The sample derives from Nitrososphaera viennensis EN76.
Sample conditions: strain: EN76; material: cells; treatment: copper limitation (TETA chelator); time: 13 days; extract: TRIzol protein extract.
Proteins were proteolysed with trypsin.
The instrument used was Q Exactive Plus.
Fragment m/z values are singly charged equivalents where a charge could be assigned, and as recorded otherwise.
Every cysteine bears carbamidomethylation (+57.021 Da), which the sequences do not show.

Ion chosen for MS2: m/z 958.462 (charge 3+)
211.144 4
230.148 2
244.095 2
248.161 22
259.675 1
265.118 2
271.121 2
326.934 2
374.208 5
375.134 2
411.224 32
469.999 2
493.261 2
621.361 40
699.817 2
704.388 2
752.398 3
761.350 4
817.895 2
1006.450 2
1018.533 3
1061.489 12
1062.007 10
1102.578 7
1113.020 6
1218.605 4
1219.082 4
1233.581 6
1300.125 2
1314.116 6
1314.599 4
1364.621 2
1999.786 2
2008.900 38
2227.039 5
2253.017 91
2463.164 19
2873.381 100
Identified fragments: y2+ +TK 248.161 | y3+ +Y 411.224 | y5+ +PI 621.361 | y6+ +M 752.398 | b13++ 761.350 | b14++ +I 817.895 | b17+ +MNE 2008.900 | b18++ +L 1061.489 | b19+ +M 2253.017 | b21+ +PI 2463.164 | y2-H2O+ 230.148 | b2-NH3+ 271.121 | precursor+ 2873.381 | internal PI 211.144 | internal EN 244.095 | internal YT 265.118 | internal PIY 374.208 | internal MNE 375.134
Call: MRSENNFRESQAAIMNELMPIYTK [90%]
PTMs: none; Formula: C122H197N35O39S3; Intensity explained: 84%; Cleavages seen: 7 of 23; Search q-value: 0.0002; Species: Nitrososphaera viennensis